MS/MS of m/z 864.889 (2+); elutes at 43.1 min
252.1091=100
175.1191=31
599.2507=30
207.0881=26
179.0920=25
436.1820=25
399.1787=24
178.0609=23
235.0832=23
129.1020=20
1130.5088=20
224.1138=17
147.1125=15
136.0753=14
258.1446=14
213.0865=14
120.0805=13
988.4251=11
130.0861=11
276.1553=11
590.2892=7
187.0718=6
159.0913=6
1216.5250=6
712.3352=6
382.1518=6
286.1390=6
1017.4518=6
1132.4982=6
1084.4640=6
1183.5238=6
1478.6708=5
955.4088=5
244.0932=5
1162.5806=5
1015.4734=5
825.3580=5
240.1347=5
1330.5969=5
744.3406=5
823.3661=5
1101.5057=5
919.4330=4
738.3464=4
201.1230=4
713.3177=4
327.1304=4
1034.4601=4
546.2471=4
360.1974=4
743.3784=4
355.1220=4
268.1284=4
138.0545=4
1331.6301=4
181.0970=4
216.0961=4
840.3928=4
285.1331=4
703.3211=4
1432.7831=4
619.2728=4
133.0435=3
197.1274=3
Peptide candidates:
* [+57.0215]-GHFFVEDQIYC[+57.0215]EK (prob. 0.60)
* GH[+57.0215]FFVEDQIYC[+57.0215]EK (prob. 0.15)
* other (prob. 0.25)
Measured neutral mass: 1727.763 Da
Ion assignments (best match): imm F = 120.0805; y1-18 = 129.1020; y1-17 = 130.0861; imm C(cam) = 133.0435; imm Y = 136.0753; y1 = 147.1125; int. DQ-28 = 216.0961; a2 = 224.1138; int. DQ = 244.0932; b2 = 252.1091; y2-18 = 258.1446; y2 = 276.1553; int. HF = 285.1331; b3 = 399.1787; y3 = 436.1820; b4 = 546.2471; y4 = 599.2507; y5 = 712.3352; y6-17 = 823.3661; y6 = 840.3928; y7 = 955.4088; b8 = 1017.4518; y8 = 1084.4640; b9 = 1130.5088; y9 = 1183.5238; y10 = 1330.5969

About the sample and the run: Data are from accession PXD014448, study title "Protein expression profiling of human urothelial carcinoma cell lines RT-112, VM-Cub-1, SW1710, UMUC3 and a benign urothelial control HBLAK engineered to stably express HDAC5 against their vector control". The sample under study is from Homo sapiens. Sample conditions: strain: RT-112; material: cultured cells; genotype: HDAC5 overexpression (lentiviral); health: urothelial carcinoma; medium: DMEM GlutaMAX with 10% fetal calf serum. Digestion of the proteins employed trypsin. Instrument used: Q Exactive. Fragmentation used: HCD.